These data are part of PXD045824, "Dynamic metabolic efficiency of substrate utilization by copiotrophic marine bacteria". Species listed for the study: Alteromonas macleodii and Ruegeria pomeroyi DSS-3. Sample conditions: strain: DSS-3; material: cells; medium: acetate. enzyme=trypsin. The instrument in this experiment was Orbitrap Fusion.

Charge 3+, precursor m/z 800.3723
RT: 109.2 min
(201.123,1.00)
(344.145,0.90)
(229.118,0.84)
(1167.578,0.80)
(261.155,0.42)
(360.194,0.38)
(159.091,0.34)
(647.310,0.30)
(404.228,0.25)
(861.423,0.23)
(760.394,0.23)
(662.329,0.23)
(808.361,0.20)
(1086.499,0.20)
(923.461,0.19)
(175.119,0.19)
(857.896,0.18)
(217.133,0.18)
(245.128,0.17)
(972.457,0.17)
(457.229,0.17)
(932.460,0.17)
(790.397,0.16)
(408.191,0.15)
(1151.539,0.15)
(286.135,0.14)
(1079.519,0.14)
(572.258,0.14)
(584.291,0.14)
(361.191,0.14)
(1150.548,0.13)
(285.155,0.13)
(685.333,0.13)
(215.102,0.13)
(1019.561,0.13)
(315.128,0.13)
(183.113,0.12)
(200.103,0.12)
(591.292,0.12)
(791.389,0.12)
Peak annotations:
int(AQ)	200.10
a_2	201.12
b_2	229.12
y_2	261.16
int(AVN)	285.16
int(EAN)	315.13
b_3	344.15
b_4	457.23
b_5	572.26
y_5	591.29
y_6	662.33
b_6	685.33
y_15^2+	808.36
y_16^2+	857.90
y_8	861.42
y_9	932.46
y_10	1079.52
First choice: VEDLDLVEANEAFAAQAC(cam)AVNK with a sodium ion in place of a proton (+21.982 Da) (unlocalised) (probable)
Source protein: Acetyl-CoA acetyltransferase (phbA, Q5LXA8) | Position in protein: 306-327